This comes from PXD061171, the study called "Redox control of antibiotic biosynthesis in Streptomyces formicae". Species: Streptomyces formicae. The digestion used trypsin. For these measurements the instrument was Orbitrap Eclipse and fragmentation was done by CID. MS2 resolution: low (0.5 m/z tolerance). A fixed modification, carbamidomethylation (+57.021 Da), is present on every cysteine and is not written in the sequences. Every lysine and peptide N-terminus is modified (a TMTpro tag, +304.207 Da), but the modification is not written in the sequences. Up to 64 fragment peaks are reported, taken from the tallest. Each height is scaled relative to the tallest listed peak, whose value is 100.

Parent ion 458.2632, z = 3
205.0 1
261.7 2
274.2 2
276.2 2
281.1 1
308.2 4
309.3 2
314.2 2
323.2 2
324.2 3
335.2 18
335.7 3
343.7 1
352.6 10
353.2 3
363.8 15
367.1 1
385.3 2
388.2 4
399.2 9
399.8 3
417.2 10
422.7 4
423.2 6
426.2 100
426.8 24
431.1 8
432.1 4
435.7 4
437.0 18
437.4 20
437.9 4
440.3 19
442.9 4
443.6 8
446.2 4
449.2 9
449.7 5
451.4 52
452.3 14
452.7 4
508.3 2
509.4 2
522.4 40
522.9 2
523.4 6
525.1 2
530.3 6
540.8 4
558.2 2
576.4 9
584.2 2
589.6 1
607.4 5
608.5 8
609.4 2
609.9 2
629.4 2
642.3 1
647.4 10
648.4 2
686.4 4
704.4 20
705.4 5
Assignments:
451.4 y1 +K
522.4 y2 +A
335.2 y3^2+ +M[Oxidation]
363.8 y4^2+ +G
399.2 y5^2+ +A
576.4 b3 +AAE
647.4 b4 +A
324.2 b4^2+
704.4 b5 +G
352.6 b5^2+
426.2 b6^2+ +M[Oxidation]
629.4 b4-H2O
686.4 b5-H2O
417.2 b6-H2O^2+
452.3 y1 13C
648.4 b4 13C
705.4 b5 13C
Putative IDs:
1. AAEAGM[Oxidation]AK (0.99)
Mods: oxidation on M6; Molecular formula: C46[13C]14H103N11[15N]4O18S; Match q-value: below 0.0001; Protein match: Fructose-bisphosphate aldolase (KY5_4254, A0A291QCC4); Protein's organism: Streptomyces formicae